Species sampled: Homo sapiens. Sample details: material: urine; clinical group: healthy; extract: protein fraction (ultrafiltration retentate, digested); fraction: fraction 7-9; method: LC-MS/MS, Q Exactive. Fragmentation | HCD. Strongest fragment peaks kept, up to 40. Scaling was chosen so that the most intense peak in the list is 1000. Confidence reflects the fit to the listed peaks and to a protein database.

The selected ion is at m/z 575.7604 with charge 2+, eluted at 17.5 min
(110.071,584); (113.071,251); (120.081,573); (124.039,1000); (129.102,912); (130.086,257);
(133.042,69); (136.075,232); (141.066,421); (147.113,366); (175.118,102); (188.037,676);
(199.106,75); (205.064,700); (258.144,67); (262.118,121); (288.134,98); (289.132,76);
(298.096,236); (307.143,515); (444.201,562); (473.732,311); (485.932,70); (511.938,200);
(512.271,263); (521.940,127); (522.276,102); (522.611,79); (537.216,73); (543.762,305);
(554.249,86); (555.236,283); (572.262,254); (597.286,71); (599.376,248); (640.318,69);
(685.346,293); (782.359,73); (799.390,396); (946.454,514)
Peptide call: GM[Oxidation]FNIQHC[Carbamidomethyl]K (confident, 99%)
Formula: C48H75N15O14S2 | Backbone bonds with an ion: 7 of 8 | Protein match: Alpha-1-antitrypsin (SERPINA1, P01009) | Position in protein: 249-257 | Measured neutral mass: 1149.506 Da | Order not fixed by the main ion series: G1-M2
Matched peaks:
| m/z | ion |
|---|---|
| 147.11 | y1 |
| 307.14 | y2 |
| 444.20 | y3 |
| 572.26 | y4 |
| 685.35 | y5 |
| 799.39 | y6 |
| 946.45 | y7 |
| 473.73 | y7^2 |
| 205.06 | b2 |
| 129.10 | y1-H2O |
| 130.09 | y1-NH3 |
| 289.13 | y2-H2O |
| 554.25 | y4-H2O |
| 555.24 | y4-NH3 |
| 782.36 | y6-NH3 |
| 141.07 | b2-CH4SO |
| 288.13 | b3-CH4SO |
| 543.76 | precursor-CH4SO^2 |
| 262.12 | int(FN) |
| 298.10 | int(HC[Carbamidomethyl]) |
| 110.07 | immonium H |
| 120.08 | immonium F |
| 133.04 | immonium C(cam) |